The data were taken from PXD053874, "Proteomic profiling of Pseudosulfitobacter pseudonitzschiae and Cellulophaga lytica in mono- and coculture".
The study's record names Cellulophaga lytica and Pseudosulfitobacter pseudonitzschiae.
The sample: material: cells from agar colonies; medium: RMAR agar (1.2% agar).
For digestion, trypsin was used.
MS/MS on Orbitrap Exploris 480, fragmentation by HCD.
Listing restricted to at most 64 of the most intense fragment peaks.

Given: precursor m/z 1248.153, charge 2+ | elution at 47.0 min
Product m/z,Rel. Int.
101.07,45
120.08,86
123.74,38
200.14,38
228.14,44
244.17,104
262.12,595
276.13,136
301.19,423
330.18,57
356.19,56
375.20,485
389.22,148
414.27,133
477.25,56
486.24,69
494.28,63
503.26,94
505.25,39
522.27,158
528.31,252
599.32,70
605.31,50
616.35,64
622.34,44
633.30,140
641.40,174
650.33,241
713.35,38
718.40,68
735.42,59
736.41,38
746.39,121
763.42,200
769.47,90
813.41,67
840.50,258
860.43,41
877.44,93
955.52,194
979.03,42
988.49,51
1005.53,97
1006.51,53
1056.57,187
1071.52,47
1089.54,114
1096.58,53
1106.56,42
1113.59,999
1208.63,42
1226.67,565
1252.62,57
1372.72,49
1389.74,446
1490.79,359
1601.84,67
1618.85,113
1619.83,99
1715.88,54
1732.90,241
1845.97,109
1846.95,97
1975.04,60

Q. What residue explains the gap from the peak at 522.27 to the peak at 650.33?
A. Here the gap is 128.06, a match for glutamine (Q) with its residue mass of 128.06.

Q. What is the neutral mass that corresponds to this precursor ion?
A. The expression (m/z − 1.00728) × 2 evaluates to 2494.291 Da.

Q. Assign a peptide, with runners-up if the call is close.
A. {"FNIFQLNQTYLGTDAQLNIGPK": "99%"}

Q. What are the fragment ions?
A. {"101.07": "immonium Q", "120.08": "immonium F", "200.14": "int. NI-CO", "228.14": "int. NI", "244.17": "y2", "262.12": "b2", "276.13": "int. FQ", "301.19": "y3", "356.19": "int. QLN", "375.20": "b3", "389.22": "int. IFQ", "414.27": "y4", "494.28": "a4", "503.26": "int. NIFQ", "505.25": "b4-NH3", "522.27": "b4", "528.31": "y5", "622.34": "a5", "633.30": "b5-NH3", "641.40": "y6", "650.33": "b5", "735.42": "a6", "746.39": "b6-NH3", "763.42": "b6", "769.47": "y7", "840.50": "y8", "860.43": "b7-NH3", "877.44": "b7", "955.52": "y9", "988.49": "b8-NH3", "1005.53": "b8", "1056.57": "y10", "1089.54": "b9-NH3", "1096.58": "y11-NH3", "1106.56": "b9", "1113.59": "y11", "1226.67": "y12", "1252.62": "b10-NH3", "1372.72": "y13-NH3", "1389.74": "y13", "1490.79": "y14", "1601.84": "y15-NH3", "1618.85": "y15", "1715.88": "y16-NH3", "1732.90": "y16", "1845.97": "y17"}